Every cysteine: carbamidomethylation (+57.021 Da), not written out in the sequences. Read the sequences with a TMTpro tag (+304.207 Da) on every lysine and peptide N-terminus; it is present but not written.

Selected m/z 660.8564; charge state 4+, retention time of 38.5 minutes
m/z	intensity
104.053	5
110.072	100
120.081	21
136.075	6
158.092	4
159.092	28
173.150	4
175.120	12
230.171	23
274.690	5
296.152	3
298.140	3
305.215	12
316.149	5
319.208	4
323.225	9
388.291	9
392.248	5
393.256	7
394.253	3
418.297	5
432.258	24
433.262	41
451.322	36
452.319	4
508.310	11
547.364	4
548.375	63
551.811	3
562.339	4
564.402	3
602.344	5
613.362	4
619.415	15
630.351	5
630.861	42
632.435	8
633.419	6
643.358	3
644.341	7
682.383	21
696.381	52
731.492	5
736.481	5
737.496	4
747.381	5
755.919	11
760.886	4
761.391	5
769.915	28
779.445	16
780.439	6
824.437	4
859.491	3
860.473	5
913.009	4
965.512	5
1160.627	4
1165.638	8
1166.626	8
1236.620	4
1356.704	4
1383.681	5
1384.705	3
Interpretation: KYDSTGMFHWCAPK
Chance of being right: 0.99
Protein's organism: Mus musculus | Residues whose order the peaks leave open: K1-D3, S4-T5
Peak annotations: [(451.322, "y1+"), (548.375, "y2+"), (274.690, "y2++"), (619.415, "y3+"), (779.445, "y4+"), (965.512, "y5+"), (508.310, "b3++"), (602.344, "b5++"), (630.861, "b6++"), (696.381, "b7++"), (769.915, "b8++"), (760.886, "y10-H2O++"), (104.053, "Imm-M"), (110.072, "Imm-H"), (120.081, "Imm-F"), (136.075, "Imm-Y"), (159.092, "Imm-W"), (305.215, "cleaved tag"), (761.391, "y10-H2O++ 13C")]

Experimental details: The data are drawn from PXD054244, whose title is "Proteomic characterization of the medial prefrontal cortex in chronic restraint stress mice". Sample organism: Mus musculus. Sample conditions: material: medial prefrontal cortex. The enzyme used for digestion was trypsin. Acquisition instrument: Orbitrap Fusion Lumos.